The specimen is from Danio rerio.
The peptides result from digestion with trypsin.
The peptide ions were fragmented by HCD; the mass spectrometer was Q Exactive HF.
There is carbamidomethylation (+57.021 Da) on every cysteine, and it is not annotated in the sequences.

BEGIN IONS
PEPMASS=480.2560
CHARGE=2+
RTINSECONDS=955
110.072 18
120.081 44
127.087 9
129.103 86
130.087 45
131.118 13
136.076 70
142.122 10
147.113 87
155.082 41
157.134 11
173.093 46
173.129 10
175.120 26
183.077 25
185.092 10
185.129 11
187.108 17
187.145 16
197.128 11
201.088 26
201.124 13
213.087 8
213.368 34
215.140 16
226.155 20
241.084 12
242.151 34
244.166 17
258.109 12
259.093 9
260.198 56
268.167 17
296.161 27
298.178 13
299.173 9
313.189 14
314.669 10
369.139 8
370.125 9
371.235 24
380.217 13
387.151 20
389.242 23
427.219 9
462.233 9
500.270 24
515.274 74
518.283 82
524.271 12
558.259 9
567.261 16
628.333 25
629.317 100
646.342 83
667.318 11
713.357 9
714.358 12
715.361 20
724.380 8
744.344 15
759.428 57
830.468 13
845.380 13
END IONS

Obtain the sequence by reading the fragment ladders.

Precursor m/z 480.2560 at 2+ works out to 958.497 Da neutral mass.

The y series is read from the C-terminus and starts from water plus a proton (19.018):
y1 147.113: +128.095 = K
y2 260.198: +113.085 = L/I
y3 389.242: +129.044 = E
y4 518.283: +129.041 = E
y5 646.342: +128.059 = Q
y6 759.428: +113.086 = L/I
y7 830.468: +71.040 = A
The last y ion falls 129.04 short of MH+, which corresponds to E

Matched peptide: EALQEEIK. Calculated mass: 958.497 Da. Note that the steps do not separate L from I.

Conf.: high, 90%
Not ruled out: EALQEELK, very low, 10%
Fragment matches under the best match: y1-H2O (129.103) | y1-NH3 (130.087) | y1 (147.113) | internal AL-CO (157.134) | a2 (173.093) | b2-H2O (183.077) | internal AL (185.129) | b2 (201.088) | internal EE-H2O (241.084) | internal LQ (242.151) | internal QE (258.109) | internal EE (259.093) | y2 (260.198) | b3-H2O (296.161) | internal ALQ (313.189) | y5-H2O^2+ (314.669) | internal QEE-H2O (369.139) | y6^2+ (380.217) | internal QEE (387.151) | y3 (389.242) | y4-H2O (500.270) | y4 (518.283) | y5-H2O (628.333) | y5-NH3 (629.317) | y5 (646.342) | y6 (759.428) | y7 (830.468)